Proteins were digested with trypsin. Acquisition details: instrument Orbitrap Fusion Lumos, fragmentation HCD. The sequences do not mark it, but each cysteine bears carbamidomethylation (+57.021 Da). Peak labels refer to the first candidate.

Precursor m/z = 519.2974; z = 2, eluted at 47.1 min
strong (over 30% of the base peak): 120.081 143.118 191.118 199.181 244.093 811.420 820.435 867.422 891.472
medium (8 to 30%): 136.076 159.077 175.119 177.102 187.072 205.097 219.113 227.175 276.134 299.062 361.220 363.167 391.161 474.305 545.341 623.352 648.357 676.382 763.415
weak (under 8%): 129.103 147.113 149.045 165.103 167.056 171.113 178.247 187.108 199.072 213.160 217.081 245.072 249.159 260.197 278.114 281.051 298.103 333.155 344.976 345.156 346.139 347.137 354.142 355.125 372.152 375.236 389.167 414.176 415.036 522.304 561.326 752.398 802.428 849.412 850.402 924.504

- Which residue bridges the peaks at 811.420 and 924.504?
  It works out to 113.084, which fits leucine or isoleucine (L/I) (residue mass 113.084).

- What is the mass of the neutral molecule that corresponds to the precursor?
  Take the m/z, subtract 1.00728, multiply what remains by 2, and you get 1036.580 Da.

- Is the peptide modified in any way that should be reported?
  No modifications to list.

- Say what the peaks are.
  147.113 -> y(1) +K, 260.197 -> y(2) +L, 561.326 -> y(5) +TAE, 648.357 -> y(6) +S, 811.420 -> y(7) +Y, 924.504 -> y(8) +L, 227.175 -> b(2) +LL, 129.103 -> y(1)-H2O, 199.181 -> a(2), 136.076 -> imm. Y

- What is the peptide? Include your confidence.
  LLYSTAELK
Est. probability: 0.99
Another precursor seems to contribute: FAGSMAISVR [z=2] - 175.119 -> y(1), 219.113 -> b(2), 276.134 -> b(3), 361.220 -> y(3), 363.167 -> b(4), 474.305 -> y(4), 545.341 -> y(5), 676.382 -> y(6), 763.415 -> y(7), 820.435 -> y(8), 891.472 -> y(9)